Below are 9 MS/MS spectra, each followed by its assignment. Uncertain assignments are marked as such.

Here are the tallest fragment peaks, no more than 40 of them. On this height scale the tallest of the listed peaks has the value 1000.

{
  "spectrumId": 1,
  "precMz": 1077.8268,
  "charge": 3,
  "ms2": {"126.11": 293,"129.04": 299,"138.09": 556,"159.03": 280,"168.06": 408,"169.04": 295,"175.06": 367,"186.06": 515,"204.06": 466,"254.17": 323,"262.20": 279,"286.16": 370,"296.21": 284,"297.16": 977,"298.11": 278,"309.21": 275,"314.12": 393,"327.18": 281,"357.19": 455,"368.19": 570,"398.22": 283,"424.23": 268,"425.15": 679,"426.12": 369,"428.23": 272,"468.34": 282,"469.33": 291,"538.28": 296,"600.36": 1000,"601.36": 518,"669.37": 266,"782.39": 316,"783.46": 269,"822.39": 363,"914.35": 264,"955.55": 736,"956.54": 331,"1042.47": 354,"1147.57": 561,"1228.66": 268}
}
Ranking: none found

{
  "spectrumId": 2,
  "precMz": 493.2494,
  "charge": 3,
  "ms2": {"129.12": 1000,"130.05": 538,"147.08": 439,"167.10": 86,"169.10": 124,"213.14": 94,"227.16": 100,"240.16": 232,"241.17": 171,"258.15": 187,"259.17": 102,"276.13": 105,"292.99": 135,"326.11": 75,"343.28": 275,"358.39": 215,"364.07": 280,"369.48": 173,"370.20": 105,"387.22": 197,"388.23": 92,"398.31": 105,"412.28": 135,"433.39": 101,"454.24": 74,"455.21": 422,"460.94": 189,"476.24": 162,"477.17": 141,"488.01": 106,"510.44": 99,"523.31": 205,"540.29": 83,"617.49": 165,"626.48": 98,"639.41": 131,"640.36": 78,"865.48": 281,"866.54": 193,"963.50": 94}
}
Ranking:
* KEEKPEVQS(+79.97)PVK (0.99)
Formula: C61H105N16O24P | Order not fixed by the main ion series: K1-E2, P5-E6, V7-S9, P10-V11
Peak annotations:
y1-H2O 129.12
y1 147.08
b2-H2O 240.16
b2 258.15
y3-NH3 326.11
y3 343.28
y6(2+) 369.48
b3-NH3 370.20
b3 387.22
y8-H3PO4(2+) 433.39
precursor-H3PO4(3+) 460.94
b8-NH3(2+) or b8-H2O(2+) 476.24
y5-H3PO4 540.29
b11-H3PO4(2+) 617.49
y11-H3PO4(2+) 626.48
y6-H3PO4 639.41
y8-H3PO4 865.48
y8-H3PO4 iso1 866.54
y8 963.50

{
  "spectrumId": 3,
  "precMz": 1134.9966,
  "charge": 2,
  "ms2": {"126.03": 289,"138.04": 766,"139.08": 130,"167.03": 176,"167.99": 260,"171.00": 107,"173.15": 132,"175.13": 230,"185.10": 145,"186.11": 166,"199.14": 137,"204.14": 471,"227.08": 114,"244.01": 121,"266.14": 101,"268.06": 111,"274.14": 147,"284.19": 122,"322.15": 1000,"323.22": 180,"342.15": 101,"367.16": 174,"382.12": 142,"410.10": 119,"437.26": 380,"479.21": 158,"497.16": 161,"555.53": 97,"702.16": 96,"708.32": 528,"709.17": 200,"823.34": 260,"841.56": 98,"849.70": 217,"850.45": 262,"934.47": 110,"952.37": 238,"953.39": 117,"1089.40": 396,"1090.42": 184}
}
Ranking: none found

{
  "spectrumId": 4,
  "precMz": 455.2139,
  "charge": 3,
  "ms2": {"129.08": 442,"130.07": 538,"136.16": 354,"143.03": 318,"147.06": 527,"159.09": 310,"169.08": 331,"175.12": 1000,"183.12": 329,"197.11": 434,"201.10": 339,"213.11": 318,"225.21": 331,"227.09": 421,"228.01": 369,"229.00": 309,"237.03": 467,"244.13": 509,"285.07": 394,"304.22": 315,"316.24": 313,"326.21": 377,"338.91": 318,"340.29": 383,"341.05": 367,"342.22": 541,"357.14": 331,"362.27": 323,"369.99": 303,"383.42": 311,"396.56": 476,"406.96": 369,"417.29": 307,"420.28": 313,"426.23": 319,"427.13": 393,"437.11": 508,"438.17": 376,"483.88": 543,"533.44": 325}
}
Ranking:
* LSVHS(+79.97)VEDLER (0.95)
Formula: C54H91N16O23P | Order not fixed by the main ion series: L1-S2, V3-H4, S5-D8
Peak annotations:
y1 175.12
b2 201.10
y2 304.22
y3 417.29
b4 437.11

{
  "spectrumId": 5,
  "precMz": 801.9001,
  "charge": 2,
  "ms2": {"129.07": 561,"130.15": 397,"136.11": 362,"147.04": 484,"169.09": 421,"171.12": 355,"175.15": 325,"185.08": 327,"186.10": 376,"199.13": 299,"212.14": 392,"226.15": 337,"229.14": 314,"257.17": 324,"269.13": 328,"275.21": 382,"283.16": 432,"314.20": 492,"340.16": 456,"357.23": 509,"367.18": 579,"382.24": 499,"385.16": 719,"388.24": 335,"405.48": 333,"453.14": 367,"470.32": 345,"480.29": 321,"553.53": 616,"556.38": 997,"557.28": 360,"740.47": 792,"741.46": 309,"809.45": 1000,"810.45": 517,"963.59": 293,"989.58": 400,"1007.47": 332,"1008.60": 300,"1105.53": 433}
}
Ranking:
* GAAGGALPTS(+79.97)PSPALGAK (0.60)
* GAAGGALPTSPS(+79.97)PALGAK (0.35)
Same sequence; the site is what is uncertain.
Peak annotations for the first candidate:
b2 129.07
y1 147.04
b4 257.17
y3 275.21
b5 314.20
a6 357.23
b6-H2O 367.18
b6 385.16
y4 388.24
a7 470.32
b7-H2O 480.29
y11(2+) 553.53
y6 556.38
y6 iso1 557.28
y8 740.47
y8 iso1 741.46
y9-H3PO4 809.45
y9-H3PO4 iso1 810.45
y11 1105.53

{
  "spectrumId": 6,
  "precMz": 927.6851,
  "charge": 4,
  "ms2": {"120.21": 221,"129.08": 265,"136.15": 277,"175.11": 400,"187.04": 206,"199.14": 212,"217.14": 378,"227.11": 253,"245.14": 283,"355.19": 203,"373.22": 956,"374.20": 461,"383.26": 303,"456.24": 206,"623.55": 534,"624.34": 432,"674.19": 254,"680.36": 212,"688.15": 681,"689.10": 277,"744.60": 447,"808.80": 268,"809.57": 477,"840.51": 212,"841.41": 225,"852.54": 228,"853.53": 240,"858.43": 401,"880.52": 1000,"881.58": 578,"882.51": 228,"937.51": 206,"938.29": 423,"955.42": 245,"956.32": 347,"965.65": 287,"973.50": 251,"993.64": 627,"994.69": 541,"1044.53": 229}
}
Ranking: not identified

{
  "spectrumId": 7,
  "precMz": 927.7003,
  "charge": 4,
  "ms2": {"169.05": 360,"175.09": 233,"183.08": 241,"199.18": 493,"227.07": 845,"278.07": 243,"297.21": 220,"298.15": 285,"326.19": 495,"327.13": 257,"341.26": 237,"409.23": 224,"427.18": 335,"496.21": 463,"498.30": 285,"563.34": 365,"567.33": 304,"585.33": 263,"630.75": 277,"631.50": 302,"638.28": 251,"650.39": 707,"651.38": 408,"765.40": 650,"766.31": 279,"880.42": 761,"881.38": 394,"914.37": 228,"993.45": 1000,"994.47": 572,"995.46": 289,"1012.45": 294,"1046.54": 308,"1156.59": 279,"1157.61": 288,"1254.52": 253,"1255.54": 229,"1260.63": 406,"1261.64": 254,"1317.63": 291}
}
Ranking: none found

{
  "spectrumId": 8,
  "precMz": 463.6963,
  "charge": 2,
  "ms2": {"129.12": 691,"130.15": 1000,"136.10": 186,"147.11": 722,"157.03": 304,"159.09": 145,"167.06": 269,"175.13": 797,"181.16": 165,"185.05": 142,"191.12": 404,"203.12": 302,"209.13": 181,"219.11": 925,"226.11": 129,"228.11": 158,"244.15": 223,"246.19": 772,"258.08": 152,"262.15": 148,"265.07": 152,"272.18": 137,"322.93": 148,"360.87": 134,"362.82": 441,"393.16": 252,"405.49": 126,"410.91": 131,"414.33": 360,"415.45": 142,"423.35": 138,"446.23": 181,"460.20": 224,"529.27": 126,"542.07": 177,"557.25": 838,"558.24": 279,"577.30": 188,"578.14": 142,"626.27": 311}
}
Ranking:
* TT(+79.97)PSPTDK (0.50)
* TTPS(+79.97)PTDK (0.40)
* T(+79.97)TPSPTDK (0.10)
Same sequence; the site is what is uncertain.
Peak annotations for the first candidate:
y1-H2O 129.12
y1 147.11
b2-H3PO4 185.05
y2-H2O 244.15
y2 262.15
b2-H2O 265.07
y6(2+) 322.93
precursor-H3PO4(2+) 414.33
y4 460.20
y5-H2O 529.27

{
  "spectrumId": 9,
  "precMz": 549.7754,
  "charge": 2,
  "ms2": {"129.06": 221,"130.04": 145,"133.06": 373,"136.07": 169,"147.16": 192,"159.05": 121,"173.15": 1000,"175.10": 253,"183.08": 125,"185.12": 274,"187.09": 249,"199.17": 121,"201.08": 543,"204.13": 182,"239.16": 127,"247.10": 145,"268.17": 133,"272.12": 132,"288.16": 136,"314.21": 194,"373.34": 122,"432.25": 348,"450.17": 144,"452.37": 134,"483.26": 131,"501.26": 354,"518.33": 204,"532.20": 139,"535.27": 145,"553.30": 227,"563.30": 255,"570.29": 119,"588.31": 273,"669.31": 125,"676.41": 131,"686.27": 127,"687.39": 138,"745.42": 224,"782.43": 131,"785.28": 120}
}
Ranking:
* SLLVSS(+79.97)PSTK (0.85)
* SLLVS(+79.97)SPSTK (0.10)
Same sequence; the site is what is uncertain.
Formula: C44H80N11O19P | Order not fixed by the main ion series: S1-L2, S5-S6, P7-T9
Peak annotations for the first candidate:
y1-H2O 129.06
y1 147.16
a2 173.15
b2-H2O 183.08
b2 201.08
b3 314.21
y4 432.25
y6-H3PO4 588.31
y6 686.27
y7-H3PO4 687.39
y7 785.28

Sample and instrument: Source species: Mus musculus. The instrument in this experiment was Orbitrap Fusion Lumos. Low-resolution MS/MS; allow 0.5 m/z on fragment masses.